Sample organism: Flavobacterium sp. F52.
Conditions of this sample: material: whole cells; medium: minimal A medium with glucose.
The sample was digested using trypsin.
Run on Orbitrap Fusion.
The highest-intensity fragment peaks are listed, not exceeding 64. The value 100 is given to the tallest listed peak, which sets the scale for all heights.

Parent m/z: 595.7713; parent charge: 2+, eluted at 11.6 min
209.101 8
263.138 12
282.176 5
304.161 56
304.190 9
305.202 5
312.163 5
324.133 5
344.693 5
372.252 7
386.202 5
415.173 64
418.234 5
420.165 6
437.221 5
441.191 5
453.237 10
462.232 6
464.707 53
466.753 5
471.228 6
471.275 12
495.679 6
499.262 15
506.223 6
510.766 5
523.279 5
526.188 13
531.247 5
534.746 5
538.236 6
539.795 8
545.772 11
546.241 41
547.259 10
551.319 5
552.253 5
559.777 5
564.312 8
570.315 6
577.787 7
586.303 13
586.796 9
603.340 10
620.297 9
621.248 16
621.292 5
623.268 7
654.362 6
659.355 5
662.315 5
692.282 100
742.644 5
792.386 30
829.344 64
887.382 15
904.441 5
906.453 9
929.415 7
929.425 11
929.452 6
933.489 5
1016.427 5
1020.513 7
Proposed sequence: VYVHADSDER, confident
PTMs: none | Error: -7.0 ppm | Intensity explained: 55%
Interpreted peaks: 304.161 = y2; 506.223 = y4; 621.248 = y5; 692.282 = y6; 829.344 = y7; 415.173 = y7++; 464.707 = y8++; 546.241 = y9++; 263.138 = b2; 499.262 = b4; 887.382 = b8; 1016.427 = b9; 209.101 = HA internal